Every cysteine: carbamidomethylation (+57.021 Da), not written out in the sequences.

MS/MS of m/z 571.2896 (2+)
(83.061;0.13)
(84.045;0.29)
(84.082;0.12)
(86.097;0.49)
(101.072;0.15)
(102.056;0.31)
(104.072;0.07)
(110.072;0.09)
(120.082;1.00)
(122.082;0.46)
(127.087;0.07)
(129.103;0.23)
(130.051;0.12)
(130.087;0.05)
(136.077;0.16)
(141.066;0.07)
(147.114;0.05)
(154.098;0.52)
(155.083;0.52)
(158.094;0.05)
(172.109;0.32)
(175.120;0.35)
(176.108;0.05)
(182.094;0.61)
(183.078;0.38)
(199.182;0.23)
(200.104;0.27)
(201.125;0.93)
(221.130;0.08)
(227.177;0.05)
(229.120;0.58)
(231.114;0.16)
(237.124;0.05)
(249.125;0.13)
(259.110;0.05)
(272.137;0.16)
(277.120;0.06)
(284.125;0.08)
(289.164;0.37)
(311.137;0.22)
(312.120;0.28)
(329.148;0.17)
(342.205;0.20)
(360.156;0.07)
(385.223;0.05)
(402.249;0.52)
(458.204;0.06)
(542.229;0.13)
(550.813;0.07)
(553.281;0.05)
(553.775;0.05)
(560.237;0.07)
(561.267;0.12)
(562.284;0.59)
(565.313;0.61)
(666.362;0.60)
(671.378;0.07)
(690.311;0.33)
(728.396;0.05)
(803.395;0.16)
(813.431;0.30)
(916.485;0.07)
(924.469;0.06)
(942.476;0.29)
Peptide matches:
1) QAEFTYINR (0.99)
Formula: C51H76N14O16
Precursor mass error: +7.2 ppm
Matched intensity: 61%
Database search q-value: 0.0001
Source protein: Hemelipoglycoprotein, putative (IscW_ISCW021709, B7Q406)
Measured neutral mass: 1140.565 Da
Marked peaks: 120.082 -> imm(F); 182.094 -> b2-H2O; 565.313 -> y4; 666.362 -> y5; 562.284 -> parent-H2O^2; 402.249 -> y3; 86.097 -> imm(L/I); 183.078 -> b2-NH3; 289.164 -> y2; 175.120 -> y1; 172.109 -> a2; 102.056 -> imm(E); 813.431 -> y6; 84.045 -> imm(E-H2O); 942.476 -> y7; 312.120 -> b3-NH3; 200.104 -> b2; 311.137 -> b3-H2O; 329.148 -> b3; 136.077 -> imm(Y); 231.114 -> internal FT-H2O; 272.137 -> y2-NH3; 101.072 -> a1; 249.125 -> internal FT; 221.130 -> internal FT-CO; 560.237 -> b5-NH3; 277.120 -> internal EF; 458.204 -> b4-H2O; 924.469 -> y7-H2O; 158.094 -> y1-NH3; 259.110 -> internal EF-H2O; 385.223 -> y3-NH3

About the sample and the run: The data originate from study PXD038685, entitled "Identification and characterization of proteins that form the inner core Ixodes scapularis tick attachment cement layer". Species in the dataset: Ixodes scapularis and Oryctolagus cuniculus. Proteolytic enzyme: trypsin. The mass spectrometer was Q Exactive HF.